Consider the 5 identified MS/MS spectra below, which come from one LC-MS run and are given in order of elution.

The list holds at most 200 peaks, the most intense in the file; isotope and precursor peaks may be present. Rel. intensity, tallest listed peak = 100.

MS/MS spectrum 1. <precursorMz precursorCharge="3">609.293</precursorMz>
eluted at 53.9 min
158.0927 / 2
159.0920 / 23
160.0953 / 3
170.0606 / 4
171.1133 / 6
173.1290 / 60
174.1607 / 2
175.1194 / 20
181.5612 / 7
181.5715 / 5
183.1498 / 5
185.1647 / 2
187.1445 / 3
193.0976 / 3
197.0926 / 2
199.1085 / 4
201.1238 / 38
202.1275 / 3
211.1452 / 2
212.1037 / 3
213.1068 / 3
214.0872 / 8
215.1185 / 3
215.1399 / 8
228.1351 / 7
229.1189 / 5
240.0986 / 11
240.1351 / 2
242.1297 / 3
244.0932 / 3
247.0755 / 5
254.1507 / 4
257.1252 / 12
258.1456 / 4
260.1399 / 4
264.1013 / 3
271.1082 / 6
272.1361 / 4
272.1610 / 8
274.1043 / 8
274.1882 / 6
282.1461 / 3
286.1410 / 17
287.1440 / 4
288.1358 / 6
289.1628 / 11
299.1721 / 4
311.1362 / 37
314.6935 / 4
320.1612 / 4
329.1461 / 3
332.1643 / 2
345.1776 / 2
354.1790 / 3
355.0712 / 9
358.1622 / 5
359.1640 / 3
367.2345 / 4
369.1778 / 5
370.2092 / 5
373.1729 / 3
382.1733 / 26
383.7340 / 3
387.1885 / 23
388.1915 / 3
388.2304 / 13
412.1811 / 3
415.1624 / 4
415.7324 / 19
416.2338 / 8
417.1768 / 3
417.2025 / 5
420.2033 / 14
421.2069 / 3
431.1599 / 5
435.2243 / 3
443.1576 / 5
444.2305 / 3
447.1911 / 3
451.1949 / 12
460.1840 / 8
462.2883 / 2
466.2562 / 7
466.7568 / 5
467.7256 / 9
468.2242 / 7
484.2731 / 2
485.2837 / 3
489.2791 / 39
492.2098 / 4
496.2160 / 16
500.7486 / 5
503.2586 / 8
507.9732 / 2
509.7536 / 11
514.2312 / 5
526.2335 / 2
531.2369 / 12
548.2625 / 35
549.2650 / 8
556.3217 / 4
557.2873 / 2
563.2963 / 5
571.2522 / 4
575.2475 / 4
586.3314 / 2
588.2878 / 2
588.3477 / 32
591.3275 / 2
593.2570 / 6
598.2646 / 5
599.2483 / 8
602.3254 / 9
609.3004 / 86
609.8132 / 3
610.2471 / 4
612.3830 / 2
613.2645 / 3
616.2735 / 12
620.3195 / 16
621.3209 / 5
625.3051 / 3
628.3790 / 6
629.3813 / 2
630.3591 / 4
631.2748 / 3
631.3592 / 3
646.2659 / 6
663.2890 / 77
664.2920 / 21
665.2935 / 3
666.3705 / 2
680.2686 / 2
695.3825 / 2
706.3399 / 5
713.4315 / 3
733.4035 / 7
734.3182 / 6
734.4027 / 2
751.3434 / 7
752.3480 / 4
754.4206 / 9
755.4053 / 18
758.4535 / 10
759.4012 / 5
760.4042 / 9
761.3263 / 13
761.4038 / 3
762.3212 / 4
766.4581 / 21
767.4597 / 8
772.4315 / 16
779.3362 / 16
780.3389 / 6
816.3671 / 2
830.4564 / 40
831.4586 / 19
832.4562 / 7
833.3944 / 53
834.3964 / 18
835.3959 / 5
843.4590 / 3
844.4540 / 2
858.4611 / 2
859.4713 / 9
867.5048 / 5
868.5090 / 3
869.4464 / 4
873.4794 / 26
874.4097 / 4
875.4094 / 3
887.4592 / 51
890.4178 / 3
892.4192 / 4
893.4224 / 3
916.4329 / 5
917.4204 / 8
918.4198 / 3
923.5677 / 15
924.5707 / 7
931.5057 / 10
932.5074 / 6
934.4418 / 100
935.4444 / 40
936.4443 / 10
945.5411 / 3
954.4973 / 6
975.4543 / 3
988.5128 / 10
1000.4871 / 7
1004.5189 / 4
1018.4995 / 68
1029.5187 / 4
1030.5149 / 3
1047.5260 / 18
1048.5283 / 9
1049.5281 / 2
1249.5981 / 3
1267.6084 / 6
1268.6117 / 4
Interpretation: WTGDVGYITK[+42.0106]DQMNR
Assignment confidence: 99%
Alternative assignments: -
Chemical formula: C79H120N22O26S
Calculated monoisotopic mass: 1824.8465 Da
Backbone bonds with an ion: 12 of 14
Source protein: Plasma membrane-associated coenzyme Q6 reductase PGA3 (PGA3, Q12746)
Marked peaks:
158.0927  y1-17
159.0920  W immonium
160.0953  W immonium M+1
175.1194  y1
260.1399  a2
272.1361  y2-17
274.1043  internal TGD
288.1358  b2
289.1628  y2
320.1612  internal VGY
329.1461  internal GDVG
369.1778  internal TK[+42.0106]D-18
373.1729  internal TGDV
387.1885  internal TK[+42.0106]D
388.1915  internal TK[+42.0106]D M+1
417.2025  y6^2
420.2033  y3
421.2069  y3 M+1
435.2243  internal GYIT
460.1840  b4
467.7256  y7^2
468.2242  y7^2 M+1
531.2369  y4-17
548.2625  y4
549.2650  y4 M+1
598.2646  b6-18
616.2735  b6
625.3051  y10-18^2
646.2659  y5-17
663.2890  y5
664.2920  y5 M+1
665.2935  y5 M+2
751.3434  a7
752.3480  a7 M+1
761.3263  b7-18
779.3362  b7
780.3389  b7 M+1
816.3671  y6-17
833.3944  y6
834.3964  y6 M+1
835.3959  y6 M+2
874.4097  b8-18
875.4094  b8-18 M+1
892.4192  b8
893.4224  b8 M+1
916.4329  y7-18
917.4204  y7-17
918.4198  y7-17 M+1
934.4418  y7
935.4444  y7 M+1
936.4443  y7 M+2
975.4543  b9-18
1029.5187  y8-18
1030.5149  y8-18 M+1
1047.5260  y8
1048.5283  y8 M+1
1049.5281  y8 M+2
1249.5981  y10-18
1267.6084  y10
1268.6117  y10 M+1

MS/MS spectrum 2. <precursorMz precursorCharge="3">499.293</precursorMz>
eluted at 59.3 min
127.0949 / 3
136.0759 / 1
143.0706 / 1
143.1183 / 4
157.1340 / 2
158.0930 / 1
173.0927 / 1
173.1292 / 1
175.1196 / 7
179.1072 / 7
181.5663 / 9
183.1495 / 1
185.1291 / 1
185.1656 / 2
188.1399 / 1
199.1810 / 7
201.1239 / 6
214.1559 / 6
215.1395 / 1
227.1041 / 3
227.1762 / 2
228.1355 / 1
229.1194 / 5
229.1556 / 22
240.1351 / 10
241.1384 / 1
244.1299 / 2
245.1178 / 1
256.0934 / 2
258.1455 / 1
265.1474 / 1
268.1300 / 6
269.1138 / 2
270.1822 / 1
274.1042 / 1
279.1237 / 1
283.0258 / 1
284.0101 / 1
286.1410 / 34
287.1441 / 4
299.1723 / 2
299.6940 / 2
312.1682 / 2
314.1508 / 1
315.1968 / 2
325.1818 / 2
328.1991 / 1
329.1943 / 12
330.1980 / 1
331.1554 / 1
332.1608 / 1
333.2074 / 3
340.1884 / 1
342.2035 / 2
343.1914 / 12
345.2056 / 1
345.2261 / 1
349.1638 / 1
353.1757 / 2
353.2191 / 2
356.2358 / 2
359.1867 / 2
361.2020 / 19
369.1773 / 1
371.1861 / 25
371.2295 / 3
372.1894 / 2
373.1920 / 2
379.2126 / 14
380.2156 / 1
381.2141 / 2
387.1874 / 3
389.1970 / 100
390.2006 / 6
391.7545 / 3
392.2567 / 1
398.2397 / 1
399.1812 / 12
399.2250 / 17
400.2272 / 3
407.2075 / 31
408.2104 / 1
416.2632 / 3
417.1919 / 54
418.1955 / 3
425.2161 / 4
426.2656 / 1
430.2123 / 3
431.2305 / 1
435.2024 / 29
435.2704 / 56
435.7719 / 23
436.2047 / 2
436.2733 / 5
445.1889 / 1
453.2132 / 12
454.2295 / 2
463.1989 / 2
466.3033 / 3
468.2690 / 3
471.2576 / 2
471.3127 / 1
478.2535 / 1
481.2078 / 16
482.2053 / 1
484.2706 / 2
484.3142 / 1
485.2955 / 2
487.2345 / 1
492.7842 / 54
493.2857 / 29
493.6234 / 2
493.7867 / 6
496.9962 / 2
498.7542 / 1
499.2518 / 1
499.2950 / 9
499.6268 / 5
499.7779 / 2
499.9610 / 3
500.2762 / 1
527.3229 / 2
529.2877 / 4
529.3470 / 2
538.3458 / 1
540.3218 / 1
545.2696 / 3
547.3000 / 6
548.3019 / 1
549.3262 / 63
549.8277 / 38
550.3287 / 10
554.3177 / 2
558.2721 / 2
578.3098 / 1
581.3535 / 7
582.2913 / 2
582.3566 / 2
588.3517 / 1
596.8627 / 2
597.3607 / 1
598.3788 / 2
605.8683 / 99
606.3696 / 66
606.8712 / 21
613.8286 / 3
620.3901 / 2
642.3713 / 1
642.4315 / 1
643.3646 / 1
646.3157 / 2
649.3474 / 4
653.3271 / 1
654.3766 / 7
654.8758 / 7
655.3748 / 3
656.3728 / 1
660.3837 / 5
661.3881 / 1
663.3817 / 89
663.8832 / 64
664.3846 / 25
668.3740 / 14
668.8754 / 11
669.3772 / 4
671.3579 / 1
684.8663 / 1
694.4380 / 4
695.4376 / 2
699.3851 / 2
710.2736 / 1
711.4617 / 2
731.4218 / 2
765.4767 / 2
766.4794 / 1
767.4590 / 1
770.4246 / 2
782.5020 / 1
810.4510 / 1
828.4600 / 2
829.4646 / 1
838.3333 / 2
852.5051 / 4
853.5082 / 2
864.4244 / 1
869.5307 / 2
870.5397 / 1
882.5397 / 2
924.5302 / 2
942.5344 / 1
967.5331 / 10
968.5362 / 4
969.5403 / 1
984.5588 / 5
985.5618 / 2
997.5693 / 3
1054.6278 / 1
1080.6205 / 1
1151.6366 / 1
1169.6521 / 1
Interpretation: K[+42.0106]DLIDSALLRPGR
Assignment confidence: 99%
Alternative assignments: -
Chemical formula: C65H114N20O20
Calculated monoisotopic mass: 1494.8518 Da
Backbone bonds with an ion: 11 of 12
Source protein: Vesicular-fusion protein SEC18 (SEC18, P18759)
Marked peaks:
143.1183  a1
157.1340  internal AL-28
158.0930  y1-17
175.1196  y1
185.1291  internal AL
199.1810  internal LI-28
201.1239  internal DL-28
227.1762  internal LI
229.1194  internal DL
256.0934  internal DSA-18
258.1455  a2
268.1300  b2-18
269.1138  b2-17
274.1042  internal DSA
286.1410  b2
287.1441  b2 M+1
299.6940  y5^2
312.1682  y3-17
329.1943  y3
330.1980  y3 M+1
342.2035  internal DLI
356.2358  y6^2
371.2295  a3
381.2141  b3-18
387.1874  internal IDSA
391.7545  y7^2
392.2567  y7^2 M+1
399.2250  b3
400.2272  b3 M+1
426.2656  y8-18^2
435.2704  y8^2
435.7719  y8^2 M+1
436.2733  y8^2 M+2
468.2690  y4-17
484.2706  y9-17^2
485.2955  y4
492.7842  y9^2
493.2857  y9^2 M+1
493.7867  y9^2 M+2
499.2950  precursor^3
499.6268  precursor^3 M+1
499.9610  precursor^3 M+2
540.3218  y10-18^2
549.3262  y10^2
549.8277  y10^2 M+1
550.3287  y10^2 M+2
581.3535  y5-17
582.3566  y5-17 M+1
596.8627  y11-18^2
597.3607  y11-18^2 M+1
598.3788  y5
605.8683  y11^2
606.3696  y11^2 M+1
606.8712  y11^2 M+2
654.3766  y12-18^2
654.8758  y12-18^2 M+1
655.3748  y12-18^2 M+2
663.3817  y12^2
663.8832  y12^2 M+1
664.3846  y12^2 M+2
694.4380  y6-17
695.4376  y6-17 M+1
711.4617  y6
765.4767  y7-17
766.4794  y7-17 M+1
782.5020  y7
852.5051  y8-17
853.5082  y8-17 M+1
869.5307  y8
870.5397  y8 M+1
967.5331  y9-17
968.5362  y9-17 M+1
969.5403  y9-17 M+2
984.5588  y9
985.5618  y9 M+1
1080.6205  y10-17

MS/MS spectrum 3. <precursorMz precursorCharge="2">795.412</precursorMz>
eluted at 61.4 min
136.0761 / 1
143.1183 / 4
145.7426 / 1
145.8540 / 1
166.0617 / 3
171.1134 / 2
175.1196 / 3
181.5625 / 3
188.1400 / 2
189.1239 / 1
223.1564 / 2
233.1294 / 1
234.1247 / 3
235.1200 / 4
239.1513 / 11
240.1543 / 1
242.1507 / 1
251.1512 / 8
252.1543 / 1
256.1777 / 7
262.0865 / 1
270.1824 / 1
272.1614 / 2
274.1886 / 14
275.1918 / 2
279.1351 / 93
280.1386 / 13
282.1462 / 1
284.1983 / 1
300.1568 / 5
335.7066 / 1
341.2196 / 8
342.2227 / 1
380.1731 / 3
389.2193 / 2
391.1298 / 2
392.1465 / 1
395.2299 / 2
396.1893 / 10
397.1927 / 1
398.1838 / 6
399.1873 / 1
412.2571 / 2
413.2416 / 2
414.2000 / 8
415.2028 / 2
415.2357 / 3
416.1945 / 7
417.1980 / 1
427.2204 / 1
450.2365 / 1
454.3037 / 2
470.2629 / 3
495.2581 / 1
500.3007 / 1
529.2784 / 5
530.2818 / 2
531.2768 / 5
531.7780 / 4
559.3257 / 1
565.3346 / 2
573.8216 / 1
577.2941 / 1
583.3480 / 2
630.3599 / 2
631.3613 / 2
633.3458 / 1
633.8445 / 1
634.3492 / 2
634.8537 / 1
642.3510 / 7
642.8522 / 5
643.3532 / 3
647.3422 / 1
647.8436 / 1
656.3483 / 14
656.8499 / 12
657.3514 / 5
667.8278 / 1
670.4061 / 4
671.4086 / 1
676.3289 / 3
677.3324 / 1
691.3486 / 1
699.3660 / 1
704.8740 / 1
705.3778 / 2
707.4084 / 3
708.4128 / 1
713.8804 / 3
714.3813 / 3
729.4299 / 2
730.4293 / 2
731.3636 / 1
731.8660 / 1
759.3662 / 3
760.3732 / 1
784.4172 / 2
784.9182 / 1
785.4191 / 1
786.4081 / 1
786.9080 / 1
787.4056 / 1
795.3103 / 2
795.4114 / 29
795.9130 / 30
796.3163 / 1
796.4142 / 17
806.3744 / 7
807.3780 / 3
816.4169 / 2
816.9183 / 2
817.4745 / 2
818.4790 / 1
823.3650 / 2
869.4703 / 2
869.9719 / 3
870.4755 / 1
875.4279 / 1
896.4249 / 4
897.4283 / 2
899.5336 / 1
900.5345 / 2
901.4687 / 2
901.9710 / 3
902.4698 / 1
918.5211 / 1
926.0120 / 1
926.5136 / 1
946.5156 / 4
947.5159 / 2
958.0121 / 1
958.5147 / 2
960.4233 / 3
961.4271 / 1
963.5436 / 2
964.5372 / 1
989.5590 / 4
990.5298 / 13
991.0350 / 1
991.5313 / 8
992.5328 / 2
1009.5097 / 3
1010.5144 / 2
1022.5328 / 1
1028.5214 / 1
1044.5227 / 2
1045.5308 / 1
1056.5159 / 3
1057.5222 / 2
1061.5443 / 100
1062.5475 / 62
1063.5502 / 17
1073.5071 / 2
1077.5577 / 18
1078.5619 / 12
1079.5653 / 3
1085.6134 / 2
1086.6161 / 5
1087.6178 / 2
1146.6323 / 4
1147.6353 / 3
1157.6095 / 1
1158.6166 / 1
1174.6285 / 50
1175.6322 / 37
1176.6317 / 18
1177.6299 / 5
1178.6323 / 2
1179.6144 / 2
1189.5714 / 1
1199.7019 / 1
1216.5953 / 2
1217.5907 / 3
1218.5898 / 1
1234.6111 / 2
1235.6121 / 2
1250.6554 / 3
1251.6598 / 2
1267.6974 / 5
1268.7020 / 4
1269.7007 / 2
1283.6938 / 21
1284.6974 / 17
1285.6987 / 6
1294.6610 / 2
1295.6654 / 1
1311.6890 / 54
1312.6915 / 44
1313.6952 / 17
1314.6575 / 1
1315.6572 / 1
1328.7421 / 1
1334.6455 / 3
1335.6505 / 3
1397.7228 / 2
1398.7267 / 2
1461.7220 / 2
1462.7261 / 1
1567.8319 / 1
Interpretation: K[+42.0106]FAKLHM[+15.9949]GTEDVR
Assignment confidence: 90%
Alternative assignments: -
Chemical formula: C69H112N20O21S
Calculated monoisotopic mass: 1588.8032 Da
Backbone bonds with an ion: 7 of 12
Source protein: Large ribosomal subunit protein eL31B (RPL31B, P0C2H9)
Marked peaks:
143.1183  a1
175.1196  y1
256.1777  y2-18
274.1886  y2
275.1918  y2 M+1
389.2193  b3
676.3289  y6
677.3324  y6 M+1
759.3662  y7-64
760.3732  y7-64 M+1
786.4081  precursor-18^2
786.9080  precursor-18^2 M+1
787.4056  precursor-18^2 M+2
795.4114  precursor^2
795.9130  precursor^2 M+1
796.4142  precursor^2 M+2
823.3650  y7
896.4249  y8-64
897.4283  y8-64 M+1
960.4233  y8
961.4271  y8 M+1
1009.5097  y9-64
1010.5144  y9-64 M+1
1073.5071  y9

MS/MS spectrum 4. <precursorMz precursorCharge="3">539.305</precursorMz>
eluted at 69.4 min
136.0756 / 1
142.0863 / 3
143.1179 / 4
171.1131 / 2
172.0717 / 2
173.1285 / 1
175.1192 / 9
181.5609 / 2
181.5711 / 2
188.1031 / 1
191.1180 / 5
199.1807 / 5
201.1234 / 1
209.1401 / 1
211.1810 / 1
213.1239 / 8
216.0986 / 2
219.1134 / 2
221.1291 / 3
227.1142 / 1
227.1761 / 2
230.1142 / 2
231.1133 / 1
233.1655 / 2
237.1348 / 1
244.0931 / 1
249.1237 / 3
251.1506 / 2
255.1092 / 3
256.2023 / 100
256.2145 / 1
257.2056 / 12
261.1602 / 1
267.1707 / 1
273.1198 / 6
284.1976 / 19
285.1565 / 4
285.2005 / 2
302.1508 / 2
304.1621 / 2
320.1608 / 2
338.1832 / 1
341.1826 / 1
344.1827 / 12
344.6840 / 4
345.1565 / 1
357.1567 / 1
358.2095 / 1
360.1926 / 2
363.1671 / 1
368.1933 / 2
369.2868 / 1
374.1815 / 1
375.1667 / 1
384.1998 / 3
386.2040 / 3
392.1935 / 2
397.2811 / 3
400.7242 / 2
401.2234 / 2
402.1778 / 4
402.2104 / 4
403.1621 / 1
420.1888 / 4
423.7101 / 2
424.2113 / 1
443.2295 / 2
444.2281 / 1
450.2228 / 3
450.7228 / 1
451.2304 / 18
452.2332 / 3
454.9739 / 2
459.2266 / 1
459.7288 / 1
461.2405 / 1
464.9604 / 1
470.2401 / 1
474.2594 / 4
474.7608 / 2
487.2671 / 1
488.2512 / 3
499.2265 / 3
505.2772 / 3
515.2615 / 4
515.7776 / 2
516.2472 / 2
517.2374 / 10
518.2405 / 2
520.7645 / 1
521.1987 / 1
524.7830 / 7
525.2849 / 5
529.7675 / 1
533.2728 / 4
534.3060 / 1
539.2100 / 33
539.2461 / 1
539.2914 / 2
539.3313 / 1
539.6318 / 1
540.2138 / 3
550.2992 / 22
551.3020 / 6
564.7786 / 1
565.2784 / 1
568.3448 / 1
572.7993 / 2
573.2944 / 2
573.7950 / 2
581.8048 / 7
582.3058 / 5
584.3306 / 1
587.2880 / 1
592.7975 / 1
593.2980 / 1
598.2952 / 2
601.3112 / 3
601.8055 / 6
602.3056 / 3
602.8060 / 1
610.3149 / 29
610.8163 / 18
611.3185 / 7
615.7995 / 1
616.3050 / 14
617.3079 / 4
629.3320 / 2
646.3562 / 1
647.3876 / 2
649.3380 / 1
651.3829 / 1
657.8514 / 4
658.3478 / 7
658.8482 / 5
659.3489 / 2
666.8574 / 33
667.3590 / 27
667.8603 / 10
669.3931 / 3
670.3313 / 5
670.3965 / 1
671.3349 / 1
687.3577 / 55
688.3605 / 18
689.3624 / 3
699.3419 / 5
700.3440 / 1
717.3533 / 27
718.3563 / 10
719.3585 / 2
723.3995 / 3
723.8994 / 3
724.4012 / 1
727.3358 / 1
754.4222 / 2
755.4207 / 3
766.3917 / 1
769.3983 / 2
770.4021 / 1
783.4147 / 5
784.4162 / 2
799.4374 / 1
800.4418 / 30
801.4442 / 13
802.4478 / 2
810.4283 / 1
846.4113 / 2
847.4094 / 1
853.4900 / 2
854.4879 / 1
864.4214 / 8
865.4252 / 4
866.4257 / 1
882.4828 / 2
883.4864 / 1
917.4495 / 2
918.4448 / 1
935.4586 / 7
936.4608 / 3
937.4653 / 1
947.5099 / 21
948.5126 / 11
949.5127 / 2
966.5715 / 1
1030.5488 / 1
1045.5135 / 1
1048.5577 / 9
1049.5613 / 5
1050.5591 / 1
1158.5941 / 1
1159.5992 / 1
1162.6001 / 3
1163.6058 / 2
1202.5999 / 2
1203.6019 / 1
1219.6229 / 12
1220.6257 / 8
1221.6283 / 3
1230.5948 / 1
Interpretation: K[+42.0106]IIGNTFIHVFER
Assignment confidence: 98%
Alternative assignments: -
Chemical formula: C76H118N20O19
Calculated monoisotopic mass: 1614.8882 Da
Backbone bonds with an ion: 12 of 12
Source protein: GMP synthase [glutamine-hydrolyzing] (GUA1, P38625)
Marked peaks:
143.1179  a1
171.1131  internal IG
172.0717  internal GN
175.1192  y1
188.1031  internal NT-28
199.1807  internal II-28
209.1401  internal HV-28
216.0986  internal NT
221.1291  internal TF-28
227.1761  internal II
231.1133  internal TF-18
233.1655  internal FI-28
237.1348  internal HV
249.1237  internal TF
251.1506  internal IH
255.1092  internal GNT-18
256.2023  a2
257.2056  a2 M+1
261.1602  internal FI
267.1707  b2-17
273.1198  internal GNT
284.1976  b2
285.1565  internal IGN
285.2005  b2 M+1
304.1621  y2
344.1827  y5^2
344.6840  y5^2 M+1
345.1565  internal NTF-18
363.1671  internal NTF
369.2868  a3
386.2040  internal IGNT
397.2811  b3
400.7242  y6^2
401.2234  y6^2 M+1
420.1888  internal GNTF
451.2304  y3
452.2332  y3 M+1
474.2594  y7^2
474.7608  y7^2 M+1
515.7776  y8-18^2
524.7830  y8^2
525.2849  y8^2 M+1
533.2728  y4-17
550.2992  y4
551.3020  y4 M+1
568.3448  b5
572.7993  y9-18^2
573.2944  y9-17^2
573.7950  y9-17^2 M+1
581.8048  y9^2
582.3058  y9^2 M+1
601.3112  y10-18^2
601.8055  y10-17^2
602.3056  y10-17^2 M+1
602.8060  y10-17^2 M+2
610.3149  y10^2
610.8163  y10^2 M+1
611.3185  y10^2 M+2
651.3829  b6-18
657.8514  y11-18^2
658.3478  y11-17^2
658.8482  y11-17^2 M+1
659.3489  y11-17^2 M+2
666.8574  y11^2
667.3590  y11^2 M+1
667.8603  y11^2 M+2
669.3931  b6
670.3313  y5-17
670.3965  b6 M+1
671.3349  y5-17 M+1
687.3577  y5
688.3605  y5 M+1
689.3624  y5 M+2
723.3995  y12^2
723.8994  y12^2 M+1
724.4012  y12^2 M+2
783.4147  y6-17
784.4162  y6-17 M+1
799.4374  b7-17
800.4418  y6
801.4442  y6 M+1
802.4478  y6 M+2
947.5099  y7
948.5126  y7 M+1
949.5127  y7 M+2
1030.5488  y8-18
1048.5577  y8
1049.5613  y8 M+1
1050.5591  y8 M+2
1162.6001  y9
1163.6058  y9 M+1
1202.5999  y10-17
1203.6019  y10-17 M+1
1219.6229  y10
1220.6257  y10 M+1
1221.6283  y10 M+2

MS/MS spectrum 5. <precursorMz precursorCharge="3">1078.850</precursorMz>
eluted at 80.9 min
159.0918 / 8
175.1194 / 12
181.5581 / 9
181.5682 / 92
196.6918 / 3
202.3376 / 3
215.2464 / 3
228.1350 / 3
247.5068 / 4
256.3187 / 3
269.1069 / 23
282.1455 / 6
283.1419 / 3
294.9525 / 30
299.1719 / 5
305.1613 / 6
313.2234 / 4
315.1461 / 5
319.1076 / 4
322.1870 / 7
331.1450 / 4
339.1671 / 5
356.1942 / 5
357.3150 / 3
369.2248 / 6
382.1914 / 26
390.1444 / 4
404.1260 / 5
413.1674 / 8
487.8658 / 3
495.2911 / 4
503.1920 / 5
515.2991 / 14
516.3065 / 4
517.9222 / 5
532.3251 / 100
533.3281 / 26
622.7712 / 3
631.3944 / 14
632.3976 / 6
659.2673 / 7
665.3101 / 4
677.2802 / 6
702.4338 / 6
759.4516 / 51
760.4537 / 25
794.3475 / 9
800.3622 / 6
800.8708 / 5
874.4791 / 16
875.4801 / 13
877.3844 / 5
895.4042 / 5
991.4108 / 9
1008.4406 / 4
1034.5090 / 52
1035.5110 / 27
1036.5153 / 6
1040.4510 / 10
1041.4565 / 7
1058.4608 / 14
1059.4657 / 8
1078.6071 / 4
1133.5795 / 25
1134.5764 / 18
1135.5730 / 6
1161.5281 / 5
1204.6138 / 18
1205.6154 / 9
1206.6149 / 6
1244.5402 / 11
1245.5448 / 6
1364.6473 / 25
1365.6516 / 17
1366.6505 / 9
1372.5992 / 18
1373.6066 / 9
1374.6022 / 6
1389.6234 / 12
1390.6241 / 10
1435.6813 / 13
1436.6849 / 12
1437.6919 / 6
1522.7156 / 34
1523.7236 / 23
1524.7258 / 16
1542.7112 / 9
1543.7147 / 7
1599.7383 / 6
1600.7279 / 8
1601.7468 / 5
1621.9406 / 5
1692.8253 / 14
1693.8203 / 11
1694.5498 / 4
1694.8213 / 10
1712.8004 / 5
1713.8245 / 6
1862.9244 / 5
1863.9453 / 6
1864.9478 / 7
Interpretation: MHLPGEETYWQK[+42.0106]GISAC[+57.0215]AVC[+57.0215]DGAVPIFR
Assignment confidence: 99%
Alternative assignments: -
Chemical formula: C143H216N38O42S3
Calculated monoisotopic mass: 3233.5096 Da
Backbone bonds with an ion: 23 of 27
Source protein: Thioredoxin reductase 1 (TRR1, P29509)
Marked peaks:
159.0918  W immonium
175.1194  y1
228.1350  internal K[+42.0106]G
269.1069  b2
299.1719  internal QK[+42.0106]
305.1613  y2-17
315.1461  internal WQ
319.1076  internal SAC[+57.0215]
322.1870  y2
331.1450  internal C[+57.0215]AV
356.1942  internal QK[+42.0106]G
382.1914  b3
390.1444  internal SAC[+57.0215]A
404.1260  internal C[+57.0215]DGA
413.1674  internal PGEE
515.2991  y4-17
516.3065  y4-17 M+1
532.3251  y4
533.3281  y4 M+1
622.7712  b10^2
631.3944  y5
632.3976  y5 M+1
665.3101  b6
677.2802  internal PGEETY
702.4338  y6
759.4516  y7
760.4537  y7 M+1
794.3475  b7
800.3622  b13^2
800.8708  b13^2 M+1
874.4791  y8
875.4801  y8 M+1
877.3844  b8-18
895.4042  b8
1034.5090  y9
1035.5110  y9 M+1
1036.5153  y9 M+2
1040.4510  b9-18
1041.4565  b9-18 M+1
1058.4608  b9
1059.4657  b9 M+1
1133.5795  y10
1134.5764  y10 M+1
1135.5730  y10 M+2
1204.6138  y11
1205.6154  y11 M+1
1206.6149  y11 M+2
1244.5402  b10
1245.5448  b10 M+1
1364.6473  y12
1365.6516  y12 M+1
1366.6505  y12 M+2
1372.5992  b11
1373.6066  b11 M+1
1374.6022  b11 M+2
1435.6813  y13
1436.6849  y13 M+1
1437.6919  y13 M+2
1522.7156  y14
1523.7236  y14 M+1
1524.7258  y14 M+2
1542.7112  b12
1543.7147  b12 M+1
1599.7383  b13
1600.7279  b13 M+1
1692.8253  y16
1693.8203  y16 M+1
1694.8213  y16 M+2
1712.8004  b14
1862.9244  y17

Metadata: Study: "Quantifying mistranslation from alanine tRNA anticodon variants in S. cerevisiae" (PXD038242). The material is from Saccharomyces cerevisiae. Recorded for this sample: material: cells; medium: medium lacking leucine and uracil. The protease here was trypsin. The measurements used Orbitrap Eclipse as the mass spectrometer and HCD for fragmentation.